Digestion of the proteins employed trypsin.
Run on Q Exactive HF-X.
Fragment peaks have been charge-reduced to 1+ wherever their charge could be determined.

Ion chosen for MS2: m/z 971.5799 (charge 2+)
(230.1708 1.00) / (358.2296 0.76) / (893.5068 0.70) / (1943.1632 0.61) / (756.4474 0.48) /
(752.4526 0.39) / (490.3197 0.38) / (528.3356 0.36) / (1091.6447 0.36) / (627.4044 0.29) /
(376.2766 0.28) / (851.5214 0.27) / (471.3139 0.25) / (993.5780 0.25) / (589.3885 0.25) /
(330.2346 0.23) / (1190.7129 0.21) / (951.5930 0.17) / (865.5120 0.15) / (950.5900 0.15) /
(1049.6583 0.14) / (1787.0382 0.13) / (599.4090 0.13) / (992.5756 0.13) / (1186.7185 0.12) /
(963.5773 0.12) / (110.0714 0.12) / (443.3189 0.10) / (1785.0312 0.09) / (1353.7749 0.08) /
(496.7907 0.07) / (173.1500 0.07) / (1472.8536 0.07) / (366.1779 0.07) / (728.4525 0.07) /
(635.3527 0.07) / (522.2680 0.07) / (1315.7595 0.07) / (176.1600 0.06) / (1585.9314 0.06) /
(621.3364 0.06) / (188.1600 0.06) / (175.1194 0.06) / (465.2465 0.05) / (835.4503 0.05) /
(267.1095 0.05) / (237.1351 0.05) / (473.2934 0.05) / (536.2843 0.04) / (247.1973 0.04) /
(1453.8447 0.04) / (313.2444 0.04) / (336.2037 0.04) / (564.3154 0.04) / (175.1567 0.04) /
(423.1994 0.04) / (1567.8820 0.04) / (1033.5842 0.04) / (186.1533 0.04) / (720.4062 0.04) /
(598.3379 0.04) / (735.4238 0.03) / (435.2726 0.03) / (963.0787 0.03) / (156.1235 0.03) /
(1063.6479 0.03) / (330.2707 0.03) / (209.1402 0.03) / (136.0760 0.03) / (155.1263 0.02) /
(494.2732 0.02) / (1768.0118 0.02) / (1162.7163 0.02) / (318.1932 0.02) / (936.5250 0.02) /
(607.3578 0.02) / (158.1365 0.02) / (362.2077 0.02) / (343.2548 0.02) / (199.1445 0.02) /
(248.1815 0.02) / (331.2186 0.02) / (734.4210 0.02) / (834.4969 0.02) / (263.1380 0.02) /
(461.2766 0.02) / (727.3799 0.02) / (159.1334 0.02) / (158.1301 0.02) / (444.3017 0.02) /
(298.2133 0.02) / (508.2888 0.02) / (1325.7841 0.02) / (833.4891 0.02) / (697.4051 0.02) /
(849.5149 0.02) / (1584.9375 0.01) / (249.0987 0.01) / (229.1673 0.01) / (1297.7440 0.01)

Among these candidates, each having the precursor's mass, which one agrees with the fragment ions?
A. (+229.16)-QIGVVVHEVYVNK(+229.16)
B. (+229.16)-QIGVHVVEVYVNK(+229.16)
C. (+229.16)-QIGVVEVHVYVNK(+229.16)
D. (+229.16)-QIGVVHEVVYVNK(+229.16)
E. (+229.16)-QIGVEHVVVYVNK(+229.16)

The answer is (+229.16)-QIGVEHVVVYVNK(+229.16), option E. Ion types: b and y; matched: 14 for A, 14 for B, 14 for C, 17 for D and 21 for E.

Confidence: firm
Fragment matches:
110.0714,imm H
136.0760,imm Y
199.1445,int VV
209.1402,int HV-CO
230.1708,tag ion
237.1351,int HV
249.0987,int EH-H2O
263.1380,int VY
267.1095,int EH
298.2133,int VVV
330.2346,a1
336.2037,int HVV
358.2296,b1
362.2077,int VVY
366.1779,int VEH
376.2766,y1
423.1994,int GVEH
435.2726,int HVVV
443.3189,a2
461.2766,int VVVY
465.2465,int VEHV
471.3139,b2
473.2934,y2-NH3
490.3197,y2
496.7907,b7 2+
528.3356,b3
589.3885,y3
599.4090,a4
627.4044,b4
728.4525,a5
735.4238,y4-NH3
752.4526,y4
756.4474,b5
834.4969,y5-NH3
851.5214,y5
865.5120,a6
893.5068,b6
950.5900,y6
951.5930,y6 13C
992.5756,b7
1049.6583,y7
1063.6479,a8
1091.6447,b8
1162.7163,a9
1186.7185,y8
1190.7129,b9
1297.7440,y9-H2O
1315.7595,y9
1325.7841,a10
1353.7749,b10
1453.8447,y11-H2O
1584.9375,y12